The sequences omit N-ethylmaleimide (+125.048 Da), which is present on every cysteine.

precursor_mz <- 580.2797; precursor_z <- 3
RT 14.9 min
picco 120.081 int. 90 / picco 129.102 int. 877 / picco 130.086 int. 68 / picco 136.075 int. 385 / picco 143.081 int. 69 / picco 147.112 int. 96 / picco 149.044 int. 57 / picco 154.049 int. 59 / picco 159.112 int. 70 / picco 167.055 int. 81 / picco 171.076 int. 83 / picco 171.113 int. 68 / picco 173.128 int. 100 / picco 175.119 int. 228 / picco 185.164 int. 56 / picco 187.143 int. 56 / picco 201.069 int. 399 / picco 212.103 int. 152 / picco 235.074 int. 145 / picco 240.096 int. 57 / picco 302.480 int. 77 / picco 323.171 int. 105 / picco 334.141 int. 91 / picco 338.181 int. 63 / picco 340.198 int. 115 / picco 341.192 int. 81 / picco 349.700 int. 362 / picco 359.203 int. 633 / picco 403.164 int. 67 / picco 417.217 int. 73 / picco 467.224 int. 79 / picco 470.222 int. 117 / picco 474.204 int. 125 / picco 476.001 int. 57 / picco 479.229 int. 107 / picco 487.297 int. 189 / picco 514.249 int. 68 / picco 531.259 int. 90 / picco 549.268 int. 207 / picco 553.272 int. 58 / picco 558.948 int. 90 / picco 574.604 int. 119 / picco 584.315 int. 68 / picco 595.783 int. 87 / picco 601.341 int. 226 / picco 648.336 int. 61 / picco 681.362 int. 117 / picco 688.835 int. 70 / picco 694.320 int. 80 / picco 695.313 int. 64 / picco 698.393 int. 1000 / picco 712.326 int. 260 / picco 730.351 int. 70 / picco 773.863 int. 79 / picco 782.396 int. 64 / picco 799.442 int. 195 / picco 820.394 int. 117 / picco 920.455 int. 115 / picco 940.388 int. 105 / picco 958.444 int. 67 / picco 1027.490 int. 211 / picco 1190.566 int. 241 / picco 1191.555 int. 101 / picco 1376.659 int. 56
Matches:
- KSM(ox)SVYCTPNKPSR - 99%
Modified residues: oxidation on M3; Chemical formula: C73H119N21O24S2; Calculated mass: 1737.8178 Da; Precursor error: -0.3 ppm; Matched intensity: 60%; Order taken from the database: K1-M3, S4-V5, P12-S13
Identified fragments:
698.39 → y6
359.20 → y3
136.08 → immonium Y
349.70 → y6^2+
712.33 → b6
1190.57 → y9
175.12 → y1
601.34 → y5
1027.49 → y8
549.27 → b5
799.44 → y7
487.30 → y4
212.10 → int. PN
235.07 → int. SM(ox)
574.60 → parent-NH3^3+
681.36 → y6-NH3
340.20 → int. PNK
940.39 → b7
334.14 → int. M(ox)SV
531.26 → b5-H2O
558.95 → parent-CH4SO^3+
595.78 → y9^2+
341.19 → y3-H2O
694.32 → b6-H2O
688.84 → y11^2+
514.25 → y8^2+
584.32 → y5-NH3
648.34 → b6-CH4SO
1376.66 → y11

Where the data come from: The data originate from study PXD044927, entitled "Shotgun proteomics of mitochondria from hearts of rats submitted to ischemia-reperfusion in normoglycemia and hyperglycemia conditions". This one is from Rattus norvegicus. The proteins were cleaved with trypsin. The instrument was Q Exactive HF.